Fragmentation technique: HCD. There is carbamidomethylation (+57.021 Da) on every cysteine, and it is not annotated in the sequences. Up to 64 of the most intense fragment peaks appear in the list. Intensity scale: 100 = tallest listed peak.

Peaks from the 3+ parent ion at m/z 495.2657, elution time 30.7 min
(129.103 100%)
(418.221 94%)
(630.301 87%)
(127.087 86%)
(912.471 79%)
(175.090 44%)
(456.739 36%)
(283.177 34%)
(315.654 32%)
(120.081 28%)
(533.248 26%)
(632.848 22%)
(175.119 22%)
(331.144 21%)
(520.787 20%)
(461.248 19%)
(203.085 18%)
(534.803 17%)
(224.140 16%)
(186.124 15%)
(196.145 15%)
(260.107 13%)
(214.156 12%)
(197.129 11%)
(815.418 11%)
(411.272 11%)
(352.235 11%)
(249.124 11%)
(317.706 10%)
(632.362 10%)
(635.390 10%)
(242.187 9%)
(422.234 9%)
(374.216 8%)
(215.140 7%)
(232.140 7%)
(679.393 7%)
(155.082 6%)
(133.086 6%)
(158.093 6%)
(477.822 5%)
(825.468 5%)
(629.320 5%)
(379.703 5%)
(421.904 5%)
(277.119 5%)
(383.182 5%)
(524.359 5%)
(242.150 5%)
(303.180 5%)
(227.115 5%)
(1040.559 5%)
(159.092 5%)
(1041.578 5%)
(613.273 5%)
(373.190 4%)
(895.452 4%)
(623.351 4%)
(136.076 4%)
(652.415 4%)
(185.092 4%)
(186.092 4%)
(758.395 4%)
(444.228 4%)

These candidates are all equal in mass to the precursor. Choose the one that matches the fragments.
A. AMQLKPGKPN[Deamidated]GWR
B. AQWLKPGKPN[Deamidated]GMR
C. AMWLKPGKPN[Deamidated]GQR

A: AMQLKPGKPN[Deamidated]GWR. Totals of matched b and y ions: 15 for A, 1 for B and 3 for C.

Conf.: confident
Explained peaks: 175.119 [y1]; 418.221 [y3]; 533.248 [y4]; 630.301 [y5]; 315.654 [y5++]; 758.395 [y6]; 379.703 [y6++]; 815.418 [y7]; 912.471 [y8]; 456.739 [y8++]; 1040.559 [y9]; 520.787 [y9++]; 203.085 [b2]; 331.144 [b3]; 444.228 [b4]; 158.093 [y1-NH3]; 613.273 [y5-NH3]; 895.452 [y8-NH3]; 632.848 [y11-NH3++]; 175.090 [a2]; 127.087 [int(PG-CO)]; 155.082 [int(PG)]; 186.124 [int(GK)]; 214.156 [int(QL-CO)]; 242.150 [int(QL)]; 242.187 [int(LK)]; 260.107 [int(MQ)]; 283.177 [int(KPG)]; 373.190 [int(MQL)]; 411.272 [int(KPGK)]; 159.092 [W immonium]